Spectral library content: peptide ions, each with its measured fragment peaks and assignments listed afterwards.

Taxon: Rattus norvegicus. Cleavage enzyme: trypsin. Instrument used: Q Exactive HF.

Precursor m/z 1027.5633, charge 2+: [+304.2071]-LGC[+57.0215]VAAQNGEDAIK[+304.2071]
```
mz:138.055, intensity:4
mz:204.087, intensity:2
mz:230.170, intensity:8
mz:232.177, intensity:2
mz:233.180, intensity:6
mz:305.215, intensity:9, ion:tag ion
mz:323.225, intensity:2
mz:388.288, intensity:3
mz:390.304, intensity:6, ion:a1
mz:418.299, intensity:19, ion:b1
mz:451.320, intensity:35, ion:y1
mz:475.321, intensity:6, ion:b2
mz:544.341, intensity:2
mz:564.404, intensity:11, ion:y2
mz:607.356, intensity:5, ion:a3
mz:635.351, intensity:18, ion:b3
mz:635.441, intensity:24, ion:y3
mz:643.410, intensity:2
mz:706.424, intensity:8, ion:a4
mz:734.419, intensity:22, ion:b4
mz:750.468, intensity:10, ion:y4
mz:777.458, intensity:2, ion:a5
mz:805.456, intensity:31, ion:b5
mz:848.497, intensity:2, ion:a6
mz:876.493, intensity:21, ion:b6
mz:879.511, intensity:2, ion:y5
mz:884.444, intensity:2
mz:893.519, intensity:3
mz:936.532, intensity:13, ion:y6
mz:976.558, intensity:2, ion:a7
mz:1004.553, intensity:15, ion:b7
mz:1033.552, intensity:2, ion:y7-NH3
mz:1050.575, intensity:13, ion:y7
mz:1092.545, intensity:2
mz:1118.595, intensity:9, ion:b8
mz:1161.612, intensity:6, ion:y8-NH3
mz:1171.718, intensity:2
mz:1175.617, intensity:4, ion:b9
mz:1178.634, intensity:8, ion:y8
mz:1249.672, intensity:13, ion:y9
mz:1259.544, intensity:3
mz:1263.561, intensity:2
mz:1276.661, intensity:2, ion:a10
mz:1304.661, intensity:7, ion:b10
mz:1320.709, intensity:12, ion:y10
mz:1402.654, intensity:3, ion:b11-NH3
mz:1419.675, intensity:17, ion:b11
mz:1443.672, intensity:2
mz:1473.702, intensity:2, ion:b12-NH3
mz:1490.723, intensity:11, ion:b12
mz:1575.808, intensity:2, ion:a13
mz:1579.808, intensity:2, ion:y12
mz:1603.807, intensity:12, ion:b13
mz:1619.810, intensity:2, ion:y13-NH3
mz:1636.828, intensity:9, ion:y13
mz:1749.912, intensity:3
mz:1822.951, intensity:4
mz:1825.960, intensity:2
mz:1875.963, intensity:6
mz:1879.976, intensity:9
mz:1893.985, intensity:43
mz:1897.998, intensity:29
mz:2037.102, intensity:18
mz:2054.120, intensity:100, ion:precursor
```
Confidence: confident